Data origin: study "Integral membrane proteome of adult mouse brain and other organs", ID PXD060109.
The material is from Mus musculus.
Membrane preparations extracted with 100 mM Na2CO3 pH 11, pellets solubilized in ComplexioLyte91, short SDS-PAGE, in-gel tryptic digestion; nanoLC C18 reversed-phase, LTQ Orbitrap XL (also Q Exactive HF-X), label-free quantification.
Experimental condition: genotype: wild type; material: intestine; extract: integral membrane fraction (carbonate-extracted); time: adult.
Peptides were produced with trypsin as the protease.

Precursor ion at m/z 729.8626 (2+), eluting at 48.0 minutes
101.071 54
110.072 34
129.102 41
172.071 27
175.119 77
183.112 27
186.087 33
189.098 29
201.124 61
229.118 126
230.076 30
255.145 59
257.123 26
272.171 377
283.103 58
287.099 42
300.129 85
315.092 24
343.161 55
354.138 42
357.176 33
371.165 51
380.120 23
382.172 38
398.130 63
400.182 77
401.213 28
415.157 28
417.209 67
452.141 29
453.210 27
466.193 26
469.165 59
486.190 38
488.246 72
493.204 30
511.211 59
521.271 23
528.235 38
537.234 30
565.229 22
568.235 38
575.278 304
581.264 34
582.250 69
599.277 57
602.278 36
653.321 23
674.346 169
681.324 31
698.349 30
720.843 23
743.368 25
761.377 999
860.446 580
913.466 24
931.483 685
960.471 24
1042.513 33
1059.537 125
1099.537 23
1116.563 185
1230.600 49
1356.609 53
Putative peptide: LDNGQAVSVSSEPR
Match confidence: 0.99
Lower-ranked matches: none found
Modified residues: none
Monoisotopic mass: 1457.7110 Da
Cleavages seen: 12 of 13
Protein match: Solute carrier family 13 member 2 (Slc13a2, Q9ES88)
Location: 189-202
Protein's organism: Mus musculus
Order not fixed by the main ion series: L1-D2
Annotated peaks:
ion	m/z
y1	175.119
y2	272.171
y3	401.213
y4	488.246
y5	575.278
y6	674.346
y7	761.377
y8	860.446
y9	931.483
y10	1059.537
y11	1116.563
y12	1230.600
b2	229.118
b3	343.161
b4	400.182
b5	528.235
b6	599.277
b7	698.349
y2-NH3	255.145
y7-H2O	743.368
y9-H2O	913.466
y10-NH3	1042.513
y10-H2O++	521.271
y11-NH3	1099.537
b4-H2O	382.172
b5-NH3	511.211
b6-H2O	581.264
b6-NH3	582.250
b7-NH3	681.324
a2	201.124
internal-NG	172.071
internal-GQ	186.087
internal-DN	230.076
internal-GQA	257.123
internal-DNG	287.099
internal-NGQ	300.129
internal-NGQA	371.165
internal-DNGQ	415.157
immonium Q	101.071